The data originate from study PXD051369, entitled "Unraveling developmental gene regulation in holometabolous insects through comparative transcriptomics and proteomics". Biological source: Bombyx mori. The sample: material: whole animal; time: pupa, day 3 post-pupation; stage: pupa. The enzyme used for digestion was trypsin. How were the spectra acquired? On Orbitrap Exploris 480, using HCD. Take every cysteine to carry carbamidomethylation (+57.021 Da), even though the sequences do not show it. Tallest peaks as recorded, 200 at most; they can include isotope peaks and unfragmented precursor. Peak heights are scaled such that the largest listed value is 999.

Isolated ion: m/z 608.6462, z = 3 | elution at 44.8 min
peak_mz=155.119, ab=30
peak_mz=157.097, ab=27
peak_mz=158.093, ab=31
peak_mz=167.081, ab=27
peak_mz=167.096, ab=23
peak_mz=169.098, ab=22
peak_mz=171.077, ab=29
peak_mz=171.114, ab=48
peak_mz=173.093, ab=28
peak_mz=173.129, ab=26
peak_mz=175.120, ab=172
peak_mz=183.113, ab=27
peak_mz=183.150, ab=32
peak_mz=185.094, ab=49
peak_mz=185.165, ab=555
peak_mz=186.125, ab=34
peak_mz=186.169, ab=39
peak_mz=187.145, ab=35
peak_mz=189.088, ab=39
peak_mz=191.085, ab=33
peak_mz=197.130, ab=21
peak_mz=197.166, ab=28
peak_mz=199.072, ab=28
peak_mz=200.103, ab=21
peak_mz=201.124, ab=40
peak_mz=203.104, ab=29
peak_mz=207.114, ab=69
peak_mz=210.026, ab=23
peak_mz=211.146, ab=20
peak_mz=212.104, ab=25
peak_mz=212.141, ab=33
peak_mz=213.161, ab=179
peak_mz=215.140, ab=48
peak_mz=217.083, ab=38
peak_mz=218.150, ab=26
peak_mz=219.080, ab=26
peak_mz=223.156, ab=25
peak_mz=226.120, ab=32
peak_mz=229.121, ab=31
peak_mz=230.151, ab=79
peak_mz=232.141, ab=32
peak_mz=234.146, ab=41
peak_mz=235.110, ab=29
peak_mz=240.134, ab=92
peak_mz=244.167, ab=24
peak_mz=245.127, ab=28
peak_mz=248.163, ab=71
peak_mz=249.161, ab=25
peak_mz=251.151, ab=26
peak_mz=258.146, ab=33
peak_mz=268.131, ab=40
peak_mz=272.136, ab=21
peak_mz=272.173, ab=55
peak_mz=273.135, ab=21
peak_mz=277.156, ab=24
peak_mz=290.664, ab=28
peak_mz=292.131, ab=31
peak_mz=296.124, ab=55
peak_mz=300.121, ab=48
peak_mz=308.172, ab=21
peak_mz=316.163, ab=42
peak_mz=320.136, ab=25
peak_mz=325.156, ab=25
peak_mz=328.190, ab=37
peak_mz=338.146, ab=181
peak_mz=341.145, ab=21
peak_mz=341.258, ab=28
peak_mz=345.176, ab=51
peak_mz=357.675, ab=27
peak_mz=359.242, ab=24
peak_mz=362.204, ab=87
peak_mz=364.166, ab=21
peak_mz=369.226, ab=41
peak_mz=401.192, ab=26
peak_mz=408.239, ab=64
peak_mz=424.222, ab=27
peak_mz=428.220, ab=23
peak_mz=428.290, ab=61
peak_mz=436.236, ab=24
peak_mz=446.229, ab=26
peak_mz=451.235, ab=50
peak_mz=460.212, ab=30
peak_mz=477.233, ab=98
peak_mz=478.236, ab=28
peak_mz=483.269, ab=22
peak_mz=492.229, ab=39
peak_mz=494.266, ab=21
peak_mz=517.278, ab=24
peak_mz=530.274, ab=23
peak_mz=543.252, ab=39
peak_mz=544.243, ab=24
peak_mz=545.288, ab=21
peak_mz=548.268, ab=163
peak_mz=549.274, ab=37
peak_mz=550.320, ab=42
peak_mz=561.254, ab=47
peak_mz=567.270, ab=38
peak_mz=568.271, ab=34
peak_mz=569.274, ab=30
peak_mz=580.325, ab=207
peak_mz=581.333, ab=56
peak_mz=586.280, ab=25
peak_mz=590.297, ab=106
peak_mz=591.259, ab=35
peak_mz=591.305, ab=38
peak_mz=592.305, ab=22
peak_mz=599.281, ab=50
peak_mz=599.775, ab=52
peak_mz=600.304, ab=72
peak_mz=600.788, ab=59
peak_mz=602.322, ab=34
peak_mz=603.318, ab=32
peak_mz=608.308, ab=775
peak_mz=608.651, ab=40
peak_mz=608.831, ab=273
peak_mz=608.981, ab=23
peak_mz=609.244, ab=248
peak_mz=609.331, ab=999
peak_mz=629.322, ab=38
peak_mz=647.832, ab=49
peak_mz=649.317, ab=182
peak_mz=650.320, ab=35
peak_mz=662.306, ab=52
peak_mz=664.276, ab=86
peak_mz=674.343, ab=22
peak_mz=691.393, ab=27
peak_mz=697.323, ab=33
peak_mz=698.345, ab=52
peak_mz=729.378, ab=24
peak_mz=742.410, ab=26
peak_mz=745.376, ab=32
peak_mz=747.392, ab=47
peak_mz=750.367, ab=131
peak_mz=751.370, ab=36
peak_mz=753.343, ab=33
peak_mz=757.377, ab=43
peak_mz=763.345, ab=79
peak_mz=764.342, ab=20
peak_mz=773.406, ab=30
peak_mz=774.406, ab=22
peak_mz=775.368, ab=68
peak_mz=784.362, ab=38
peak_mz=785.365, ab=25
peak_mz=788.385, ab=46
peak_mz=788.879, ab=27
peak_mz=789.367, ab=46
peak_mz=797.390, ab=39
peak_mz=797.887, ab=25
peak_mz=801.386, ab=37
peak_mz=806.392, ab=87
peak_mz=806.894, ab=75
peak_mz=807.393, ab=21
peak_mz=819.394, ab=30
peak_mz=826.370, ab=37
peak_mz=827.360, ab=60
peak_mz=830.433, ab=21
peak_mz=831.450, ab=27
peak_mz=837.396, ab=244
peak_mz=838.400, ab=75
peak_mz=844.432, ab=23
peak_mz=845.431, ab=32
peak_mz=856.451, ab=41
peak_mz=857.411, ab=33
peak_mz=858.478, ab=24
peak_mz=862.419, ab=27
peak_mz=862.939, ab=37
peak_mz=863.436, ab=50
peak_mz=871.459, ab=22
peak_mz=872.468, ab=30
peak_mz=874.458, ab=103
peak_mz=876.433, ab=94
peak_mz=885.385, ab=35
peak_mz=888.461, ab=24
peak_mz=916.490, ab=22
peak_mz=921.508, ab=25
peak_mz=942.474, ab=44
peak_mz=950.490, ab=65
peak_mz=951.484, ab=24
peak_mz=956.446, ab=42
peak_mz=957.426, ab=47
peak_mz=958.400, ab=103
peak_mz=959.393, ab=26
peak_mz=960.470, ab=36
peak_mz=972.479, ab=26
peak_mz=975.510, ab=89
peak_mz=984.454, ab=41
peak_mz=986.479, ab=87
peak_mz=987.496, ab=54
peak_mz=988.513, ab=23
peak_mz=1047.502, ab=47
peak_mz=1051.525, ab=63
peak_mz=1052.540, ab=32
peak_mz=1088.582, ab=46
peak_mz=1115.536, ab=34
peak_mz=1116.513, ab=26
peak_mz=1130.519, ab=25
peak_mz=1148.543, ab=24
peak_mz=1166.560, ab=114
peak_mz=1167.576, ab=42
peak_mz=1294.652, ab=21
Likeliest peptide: VLDTTKDTLSTTADNTK 99%
Explained intensity: 29% | Neutral mass: 1822.917 Da
What each peak is:
ion	m/z
y3-NH3++	173.093
a2	185.165
a2 iso1	186.169
b2	213.161
y2-H2O	230.151
y2	248.163
y6-H2O++	316.163
b3	328.190
y3-NH3	345.176
y3	362.204
int DTTK	446.229
y4-NH3	460.212
y4	477.233
y4 iso1	478.236
b9++	494.266
y5	548.268
y5 iso1	549.274
precursor+++	608.651
precursor+++ iso1	608.981
y12++	647.832
y6	649.317
y6 iso1	650.320
y13++	698.345
y7	750.367
y7 iso1	751.370
b7	773.406
b7 iso1	774.406
y15-H2O++	797.390
y15-H2O++ iso1	797.887
y15++	806.392
y15++ iso1	806.894
y15++ iso2	807.393
y8-H2O	819.394
y8	837.396
y8 iso1	838.400
b8-H2O	856.451
b8-NH3	857.411
y16++	862.939
y16++ iso1	863.436
b8	874.458
y9	950.490
y10	1051.525
y11-H2O	1148.543
y11	1166.560
y12	1294.652
Further peaks fit a co-eluting peptide: KLVIVGDGACGK, charge 2, m/z 608.84; its peaks: b3 341.258, y3 364.166, y5 492.229, y7 664.276, y8 763.345, y9 876.433, y11 1088.582